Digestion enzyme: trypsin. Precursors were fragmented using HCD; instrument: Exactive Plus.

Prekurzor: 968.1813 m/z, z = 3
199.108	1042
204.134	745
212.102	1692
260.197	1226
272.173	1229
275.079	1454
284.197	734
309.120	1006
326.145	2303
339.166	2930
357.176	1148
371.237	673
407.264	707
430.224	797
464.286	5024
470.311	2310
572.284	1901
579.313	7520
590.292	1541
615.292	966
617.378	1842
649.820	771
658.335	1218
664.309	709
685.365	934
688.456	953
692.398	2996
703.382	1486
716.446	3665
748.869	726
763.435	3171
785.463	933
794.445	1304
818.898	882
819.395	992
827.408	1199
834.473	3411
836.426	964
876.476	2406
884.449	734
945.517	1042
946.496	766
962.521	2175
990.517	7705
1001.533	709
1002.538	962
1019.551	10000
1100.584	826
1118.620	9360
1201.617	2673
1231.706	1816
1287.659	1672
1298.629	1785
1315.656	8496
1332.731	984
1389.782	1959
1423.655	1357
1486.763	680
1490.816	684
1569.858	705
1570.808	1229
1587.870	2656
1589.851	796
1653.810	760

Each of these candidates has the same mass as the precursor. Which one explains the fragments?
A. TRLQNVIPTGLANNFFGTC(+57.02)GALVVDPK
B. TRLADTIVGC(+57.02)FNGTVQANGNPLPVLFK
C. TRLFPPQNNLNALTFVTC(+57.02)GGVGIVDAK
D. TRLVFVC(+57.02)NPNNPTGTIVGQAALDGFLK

Candidate D.

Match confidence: almost certain
Peaks accounted for:
  199.108 int PT
  204.134 y3++
  212.102 int NP
  260.197 y2
  275.079 int C(+57.02)N
  326.145 int NPN
  357.176 int PTGT
  371.237 b3
  407.264 y3
  430.224 b7-NH3++
  464.286 y4
  470.311 b4
  579.313 y5
  617.378 b5
  649.820 b11-NH3++
  658.335 b11++
  692.398 y6
  716.446 b6
  748.869 b13-NH3++
  763.435 y7
  794.445 y16++
  827.408 b15-H2O++
  834.473 y8
  836.426 b15++
  876.476 b7
  884.449 b16-NH3++
  945.517 y9-NH3
  962.521 y9
  990.517 b8
  1001.533 y10-H2O
  1002.538 y10-NH3
  1019.551 y10
  1118.620 y11
  1201.617 b10
  1231.706 y12
  1287.659 a11
  1298.629 b11-NH3
  1315.656 b11
  1389.782 y14
  1490.816 y15
  1569.858 y16-H2O
  1587.870 y16
  1653.810 b15-H2O